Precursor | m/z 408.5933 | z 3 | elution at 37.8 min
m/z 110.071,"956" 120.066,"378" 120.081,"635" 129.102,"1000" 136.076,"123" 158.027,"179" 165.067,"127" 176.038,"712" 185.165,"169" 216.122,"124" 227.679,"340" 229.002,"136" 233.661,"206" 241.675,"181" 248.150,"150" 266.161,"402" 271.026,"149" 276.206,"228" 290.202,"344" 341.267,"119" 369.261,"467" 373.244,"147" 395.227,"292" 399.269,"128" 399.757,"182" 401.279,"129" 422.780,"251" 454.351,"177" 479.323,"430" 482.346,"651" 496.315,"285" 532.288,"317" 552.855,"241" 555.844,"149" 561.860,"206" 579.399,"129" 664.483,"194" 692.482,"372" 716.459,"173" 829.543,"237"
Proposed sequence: LVRIPLHKFT
How sure: confident
Modified residues: none | Monoisotopic mass: 1222.7550 Da | Precursor error: +2.5 ppm | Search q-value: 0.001 | From protein: Cathepsin D (CTSD, P07339) | Protein's organism: Homo sapiens | Measured neutral mass: 1222.758 Da
Marked peaks: 110.071 H immonium; 120.066 y1; 120.081 F immonium; 185.165 a2; 241.675 b4++; 266.161 internal HK; 290.202 b5++; 341.267 a3; 369.261 b3; 395.227 y3; 454.351 a4; 479.323 b8++; 482.346 b4; 532.288 y4; 552.855 b9++; 555.844 y9++; 579.399 b5; 664.483 a6; 692.482 b6; 829.543 b7

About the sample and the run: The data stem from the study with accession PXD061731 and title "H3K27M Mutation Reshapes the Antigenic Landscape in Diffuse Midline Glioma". Taxon: Homo sapiens. Conditions of this sample: strain: BT245; material: cells; genotype: H3K27M knockout (mutant H3F3A allele disrupted); health: diffuse midline glioma, H3K27-altered; treatment: untreated; medium: tumour stem medium; extract: HLA class I immunoprecipitation (W6/32). The samples were not digested with a protease. Spectra from Orbitrap Exploris 480, fragmentation method HCD.